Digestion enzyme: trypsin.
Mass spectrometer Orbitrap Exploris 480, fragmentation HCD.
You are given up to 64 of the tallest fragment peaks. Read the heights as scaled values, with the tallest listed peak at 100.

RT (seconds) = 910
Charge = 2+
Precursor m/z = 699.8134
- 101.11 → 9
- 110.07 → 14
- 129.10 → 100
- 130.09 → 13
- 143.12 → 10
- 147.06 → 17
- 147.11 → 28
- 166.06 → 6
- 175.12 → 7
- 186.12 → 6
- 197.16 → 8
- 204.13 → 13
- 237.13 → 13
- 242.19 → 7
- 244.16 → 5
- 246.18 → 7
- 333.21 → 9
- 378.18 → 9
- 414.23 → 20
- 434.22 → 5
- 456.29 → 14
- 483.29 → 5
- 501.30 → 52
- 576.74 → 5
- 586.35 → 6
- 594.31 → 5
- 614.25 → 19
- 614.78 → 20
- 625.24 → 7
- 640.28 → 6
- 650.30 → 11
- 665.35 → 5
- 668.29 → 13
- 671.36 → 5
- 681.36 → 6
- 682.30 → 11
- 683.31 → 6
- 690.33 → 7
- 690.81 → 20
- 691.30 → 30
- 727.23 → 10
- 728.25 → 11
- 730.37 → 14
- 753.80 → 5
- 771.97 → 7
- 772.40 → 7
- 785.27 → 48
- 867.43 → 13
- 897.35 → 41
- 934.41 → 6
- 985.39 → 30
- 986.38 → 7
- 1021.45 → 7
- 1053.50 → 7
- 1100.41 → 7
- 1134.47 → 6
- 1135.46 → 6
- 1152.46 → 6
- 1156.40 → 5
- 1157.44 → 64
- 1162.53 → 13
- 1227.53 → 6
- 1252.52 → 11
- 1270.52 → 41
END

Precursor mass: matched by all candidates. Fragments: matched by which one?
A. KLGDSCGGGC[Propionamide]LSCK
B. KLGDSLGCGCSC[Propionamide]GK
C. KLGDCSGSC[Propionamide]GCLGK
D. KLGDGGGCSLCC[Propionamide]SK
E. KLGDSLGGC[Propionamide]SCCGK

B
The counts of b and y ions that match are 8 for A, 16 for B, 9 for C, 8 for D and 12 for E.

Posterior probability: 0.90
Ions assigned: {"101.11": "a1", "129.10": "y1-18", "130.09": "y1-17", "147.11": "y1", "186.12": "y2-18", "204.13": "y2", "242.19": "b2", "378.18": "y3", "414.23": "b4", "625.24": "y6", "671.36": "b7", "690.81": "precursor-18(2+)", "691.30": "precursor-17(2+)", "728.25": "y7", "785.27": "y8", "934.41": "b10", "985.39": "y10", "1021.45": "b11", "1100.41": "y11", "1157.44": "y12", "1252.52": "b13", "1270.52": "y13"}